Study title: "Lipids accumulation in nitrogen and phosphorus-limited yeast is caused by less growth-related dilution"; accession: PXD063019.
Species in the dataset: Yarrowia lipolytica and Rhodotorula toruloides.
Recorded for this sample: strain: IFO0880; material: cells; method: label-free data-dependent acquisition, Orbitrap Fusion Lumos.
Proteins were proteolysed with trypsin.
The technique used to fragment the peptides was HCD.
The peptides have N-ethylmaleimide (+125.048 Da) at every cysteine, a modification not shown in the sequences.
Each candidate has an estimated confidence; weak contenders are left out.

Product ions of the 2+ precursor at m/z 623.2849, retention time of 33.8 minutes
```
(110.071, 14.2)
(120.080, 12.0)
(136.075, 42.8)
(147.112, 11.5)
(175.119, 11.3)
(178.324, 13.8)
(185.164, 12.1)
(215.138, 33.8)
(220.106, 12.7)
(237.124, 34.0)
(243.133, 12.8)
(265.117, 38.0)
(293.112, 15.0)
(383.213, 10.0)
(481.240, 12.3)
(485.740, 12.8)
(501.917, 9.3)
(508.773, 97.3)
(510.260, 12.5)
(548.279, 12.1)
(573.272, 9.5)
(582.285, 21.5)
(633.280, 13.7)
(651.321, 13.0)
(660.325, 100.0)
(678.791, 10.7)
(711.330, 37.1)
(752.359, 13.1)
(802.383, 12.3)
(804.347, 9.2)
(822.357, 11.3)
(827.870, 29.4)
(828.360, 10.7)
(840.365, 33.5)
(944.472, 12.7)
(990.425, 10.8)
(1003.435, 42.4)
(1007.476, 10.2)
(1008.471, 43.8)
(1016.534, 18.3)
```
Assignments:
mz,ion
136.075,Y immonium
147.112,y(1)+
215.138,a(2)+
243.133,b(2)+
481.240,y(5)+
582.285,y(6)+
711.330,y(7)+
804.347,b(7)-H2O+
822.357,b(7)+
840.365,y(8)+
1003.435,y(9)+
Best hit: ELYEETGYGGK - very high
Mods: none; Chemical formula: C55H80N12O21; Precursor error: -0.7 ppm; Matched intensity: 30%; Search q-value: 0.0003; Order not shown by the fragments: E1-L2, Y8-G10